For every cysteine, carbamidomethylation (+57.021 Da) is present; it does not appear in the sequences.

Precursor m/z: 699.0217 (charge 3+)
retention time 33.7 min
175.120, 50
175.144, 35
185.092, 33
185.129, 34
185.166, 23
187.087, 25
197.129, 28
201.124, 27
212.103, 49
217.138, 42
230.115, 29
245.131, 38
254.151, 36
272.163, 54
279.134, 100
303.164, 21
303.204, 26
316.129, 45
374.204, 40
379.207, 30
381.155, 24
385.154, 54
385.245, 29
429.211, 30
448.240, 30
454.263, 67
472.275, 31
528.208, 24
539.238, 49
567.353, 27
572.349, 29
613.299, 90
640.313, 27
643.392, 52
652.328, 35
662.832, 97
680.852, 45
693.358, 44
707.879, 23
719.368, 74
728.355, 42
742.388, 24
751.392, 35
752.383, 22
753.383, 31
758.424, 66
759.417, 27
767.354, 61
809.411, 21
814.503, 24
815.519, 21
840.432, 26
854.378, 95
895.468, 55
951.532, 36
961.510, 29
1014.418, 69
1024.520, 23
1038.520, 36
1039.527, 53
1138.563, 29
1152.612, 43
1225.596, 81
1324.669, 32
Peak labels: 175.120: y1; 572.349: y5; 643.392: y6; 758.424: y7; 895.468: y8; 448.240: y8++; 1024.520: y9; 1138.563: y10; 1225.596: y11; 613.299: y11++; 1324.669: y12; 662.832: y12++; 719.368: y13++; 840.432: y15++; 230.115: b2; 212.103: b2-H2O; 528.208: b4-NH3; 640.313: b5-H2O; 753.383: b6-H2O; 693.358: precursor-NH3+++; 381.155: NEH internal; 429.211: WEI internal
Top hit: QTWEILVSNEHDAQAVVR (very strong)
Molecular formula: C91H143N27O30; Monoisotopic mass: 2094.0494 Da; Precursor mass error: -2.9 ppm; Intensity explained: 38%; Cleavages seen: 12 of 17; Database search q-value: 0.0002; Source protein: Fascin-3 isoform X1 (FSCN3, A0A8U0MH76); Protein positions: 47-64; Precursor neutral mass: 2094.043 Da; Order not fixed by the main ion series: Q1-T2, E4-I5, Q14-V17

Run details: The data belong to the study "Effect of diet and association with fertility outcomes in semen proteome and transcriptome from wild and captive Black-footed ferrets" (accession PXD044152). The sample is from Mustela nigripes. Conditions of this sample: material: semen (pooled by diet group); method: C18 nanoLC 60 min, Orbitrap Exploris 480, data-dependent acquisition. Enzyme: trypsin.